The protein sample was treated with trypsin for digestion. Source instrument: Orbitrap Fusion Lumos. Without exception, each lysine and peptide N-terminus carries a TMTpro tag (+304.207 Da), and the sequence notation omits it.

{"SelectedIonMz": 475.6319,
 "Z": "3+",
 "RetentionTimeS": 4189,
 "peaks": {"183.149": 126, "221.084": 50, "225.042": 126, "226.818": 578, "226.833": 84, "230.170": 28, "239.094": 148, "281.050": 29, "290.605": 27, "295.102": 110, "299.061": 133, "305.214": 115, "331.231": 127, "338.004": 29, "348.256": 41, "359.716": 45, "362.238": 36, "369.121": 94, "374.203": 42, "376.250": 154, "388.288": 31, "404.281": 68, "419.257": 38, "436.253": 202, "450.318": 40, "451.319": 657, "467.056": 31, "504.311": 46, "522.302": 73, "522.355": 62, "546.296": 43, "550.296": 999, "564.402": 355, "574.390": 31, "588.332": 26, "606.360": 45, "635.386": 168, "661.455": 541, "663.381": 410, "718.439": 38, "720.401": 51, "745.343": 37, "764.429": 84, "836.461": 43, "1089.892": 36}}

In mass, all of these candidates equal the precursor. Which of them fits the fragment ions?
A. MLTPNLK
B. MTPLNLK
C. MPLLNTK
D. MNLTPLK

D; MNLTPLK.

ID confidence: confident
Annotation: y1 451.319, y2 564.402, y3 661.455, y3^2+ 331.231, b1 436.253, b2 550.296, b3 663.381, b4 764.429, a2 522.302, a3 635.386, intact tag 305.214